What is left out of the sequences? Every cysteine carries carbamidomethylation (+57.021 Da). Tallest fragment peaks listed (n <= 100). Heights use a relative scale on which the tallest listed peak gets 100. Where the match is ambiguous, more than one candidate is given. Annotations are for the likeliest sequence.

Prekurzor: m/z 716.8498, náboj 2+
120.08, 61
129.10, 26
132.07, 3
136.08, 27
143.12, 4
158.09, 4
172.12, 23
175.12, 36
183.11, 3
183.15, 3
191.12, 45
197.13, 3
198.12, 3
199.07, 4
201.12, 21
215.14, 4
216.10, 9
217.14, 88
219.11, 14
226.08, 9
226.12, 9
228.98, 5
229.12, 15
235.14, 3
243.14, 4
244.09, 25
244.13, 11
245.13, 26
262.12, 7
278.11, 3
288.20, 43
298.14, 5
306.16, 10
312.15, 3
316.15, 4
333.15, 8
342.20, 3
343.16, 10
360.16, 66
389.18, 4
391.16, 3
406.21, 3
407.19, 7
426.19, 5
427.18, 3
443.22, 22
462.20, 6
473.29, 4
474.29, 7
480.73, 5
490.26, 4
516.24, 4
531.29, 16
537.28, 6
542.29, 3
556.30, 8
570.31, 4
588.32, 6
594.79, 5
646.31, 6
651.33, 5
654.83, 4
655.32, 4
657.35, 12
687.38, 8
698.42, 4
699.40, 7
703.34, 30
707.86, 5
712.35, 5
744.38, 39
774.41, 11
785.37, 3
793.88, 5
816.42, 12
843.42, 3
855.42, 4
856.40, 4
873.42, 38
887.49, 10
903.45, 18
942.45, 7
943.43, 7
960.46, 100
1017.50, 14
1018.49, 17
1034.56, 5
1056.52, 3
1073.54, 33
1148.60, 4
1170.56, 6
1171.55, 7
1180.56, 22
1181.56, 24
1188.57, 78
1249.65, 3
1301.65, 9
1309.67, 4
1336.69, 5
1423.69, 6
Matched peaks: 175.12 [y1] | 306.16 [y2] | 443.22 [y3] | 556.30 [y4] | 657.35 [y5] | 744.38 [y6] | 873.42 [y7] | 960.46 [y8] | 480.73 [y8^2] | 1073.54 [y9] | 537.28 [y9^2] | 1188.57 [y10] | 594.79 [y10^2] | 1301.65 [y11] | 651.33 [y11^2] | 245.13 [b2] | 360.16 [b3] | 158.09 [y1-NH3] | 426.19 [y3-NH3] | 855.42 [y7-H2O] | 856.40 [y7-NH3] | 942.45 [y8-H2O] | 943.43 [y8-NH3] | 1056.52 [y9-NH3] | 1170.56 [y10-H2O] | 1171.55 [y10-NH3] | 217.14 [a2] | 183.11 [int(LS-H2O)] | 197.13 [int(TI-H2O)] | 201.12 [int(LS)] | 215.14 [int(TI)] | 229.12 [int(LD)] | 298.14 [int(DLS-H2O)] | 316.15 [int(DLS)] | 342.20 [int(LDL)]
Possible sequences:
1) MLDLSESTIHMR (prob. 99%)
Modified residues: none
Formula: C59H101N17O20S2
Calculated mass: 1431.6850 Da
Precursor error: +0.0 ppm
Backbone bonds with an ion: 11 of 11
Residues whose order the peaks leave open: none

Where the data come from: Sample details: organism: Metallosphaera javensis; material: whole cells; treatment: none (host monoculture). Digestion: trypsin. Tandem mass spectra were obtained on Orbitrap Exploris 480 by means of HCD fragmentation.